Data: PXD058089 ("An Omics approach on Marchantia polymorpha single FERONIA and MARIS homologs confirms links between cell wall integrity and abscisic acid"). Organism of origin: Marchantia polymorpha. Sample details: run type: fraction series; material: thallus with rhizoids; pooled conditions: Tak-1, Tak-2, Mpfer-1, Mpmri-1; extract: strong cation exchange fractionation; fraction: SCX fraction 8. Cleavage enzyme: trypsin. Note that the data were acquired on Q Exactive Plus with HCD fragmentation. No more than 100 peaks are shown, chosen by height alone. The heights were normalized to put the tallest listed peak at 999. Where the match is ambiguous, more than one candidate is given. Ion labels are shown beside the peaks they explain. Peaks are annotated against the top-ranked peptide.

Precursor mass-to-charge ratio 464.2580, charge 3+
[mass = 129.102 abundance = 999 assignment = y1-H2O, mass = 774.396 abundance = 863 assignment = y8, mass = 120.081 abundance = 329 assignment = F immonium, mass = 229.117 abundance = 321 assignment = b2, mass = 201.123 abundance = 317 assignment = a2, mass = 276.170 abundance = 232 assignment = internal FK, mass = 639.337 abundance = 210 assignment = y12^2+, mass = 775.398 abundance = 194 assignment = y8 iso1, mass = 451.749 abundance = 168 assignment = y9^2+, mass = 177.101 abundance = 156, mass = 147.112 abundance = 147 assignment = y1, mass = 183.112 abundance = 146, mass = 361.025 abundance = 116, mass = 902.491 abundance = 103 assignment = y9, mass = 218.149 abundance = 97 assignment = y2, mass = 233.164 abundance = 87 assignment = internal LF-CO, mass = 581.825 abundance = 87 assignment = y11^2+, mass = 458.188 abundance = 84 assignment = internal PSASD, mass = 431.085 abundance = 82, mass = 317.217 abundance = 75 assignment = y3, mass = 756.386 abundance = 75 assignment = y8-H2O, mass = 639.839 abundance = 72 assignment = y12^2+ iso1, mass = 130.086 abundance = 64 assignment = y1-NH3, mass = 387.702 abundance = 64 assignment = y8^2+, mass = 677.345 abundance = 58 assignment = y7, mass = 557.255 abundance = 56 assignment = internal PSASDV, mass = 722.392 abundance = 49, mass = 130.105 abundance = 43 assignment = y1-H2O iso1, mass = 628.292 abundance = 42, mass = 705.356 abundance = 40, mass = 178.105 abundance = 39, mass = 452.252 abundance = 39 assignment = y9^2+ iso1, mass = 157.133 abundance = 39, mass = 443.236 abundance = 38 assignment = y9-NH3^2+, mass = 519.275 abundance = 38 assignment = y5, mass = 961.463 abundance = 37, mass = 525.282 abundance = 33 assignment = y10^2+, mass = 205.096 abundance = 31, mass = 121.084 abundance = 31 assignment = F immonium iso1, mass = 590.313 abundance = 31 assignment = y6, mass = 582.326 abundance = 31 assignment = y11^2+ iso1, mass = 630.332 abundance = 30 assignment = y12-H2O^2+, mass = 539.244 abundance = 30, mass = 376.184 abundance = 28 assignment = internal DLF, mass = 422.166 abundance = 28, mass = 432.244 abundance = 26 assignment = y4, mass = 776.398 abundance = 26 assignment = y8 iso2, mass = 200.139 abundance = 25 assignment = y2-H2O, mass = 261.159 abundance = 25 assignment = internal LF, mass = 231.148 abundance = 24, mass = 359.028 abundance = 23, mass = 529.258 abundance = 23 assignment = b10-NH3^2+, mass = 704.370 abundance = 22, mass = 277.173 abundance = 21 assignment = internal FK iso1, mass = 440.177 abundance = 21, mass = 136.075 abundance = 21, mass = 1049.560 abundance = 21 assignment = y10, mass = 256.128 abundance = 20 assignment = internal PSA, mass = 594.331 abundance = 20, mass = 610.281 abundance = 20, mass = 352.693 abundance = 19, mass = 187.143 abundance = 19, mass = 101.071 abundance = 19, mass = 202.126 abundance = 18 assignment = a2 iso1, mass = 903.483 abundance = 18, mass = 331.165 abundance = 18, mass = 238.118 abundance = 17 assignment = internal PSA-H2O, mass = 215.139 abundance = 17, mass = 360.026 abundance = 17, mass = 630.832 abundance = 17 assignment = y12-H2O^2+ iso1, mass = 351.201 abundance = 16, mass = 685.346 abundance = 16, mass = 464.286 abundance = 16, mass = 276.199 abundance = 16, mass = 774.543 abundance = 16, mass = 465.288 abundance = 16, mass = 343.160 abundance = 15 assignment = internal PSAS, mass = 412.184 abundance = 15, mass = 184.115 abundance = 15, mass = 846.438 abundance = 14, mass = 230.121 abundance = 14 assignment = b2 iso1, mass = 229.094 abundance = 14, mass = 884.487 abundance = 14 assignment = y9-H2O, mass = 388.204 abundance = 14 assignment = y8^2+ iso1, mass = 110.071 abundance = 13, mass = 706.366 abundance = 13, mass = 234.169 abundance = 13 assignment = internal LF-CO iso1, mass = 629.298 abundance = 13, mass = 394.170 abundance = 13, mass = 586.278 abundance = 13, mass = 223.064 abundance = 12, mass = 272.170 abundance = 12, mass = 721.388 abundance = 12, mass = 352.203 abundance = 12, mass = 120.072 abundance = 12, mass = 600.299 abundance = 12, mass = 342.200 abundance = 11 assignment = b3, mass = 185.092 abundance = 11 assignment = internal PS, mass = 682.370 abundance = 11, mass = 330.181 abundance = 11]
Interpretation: LDLFKPSASDVAK (prob. 0.99)
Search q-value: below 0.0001
Protein: phosphoserine phosphatase (AXG93_3217s1560, A0A176VWF6)
Taxon: Marchantia polymorpha
Order not shown by the fragments: none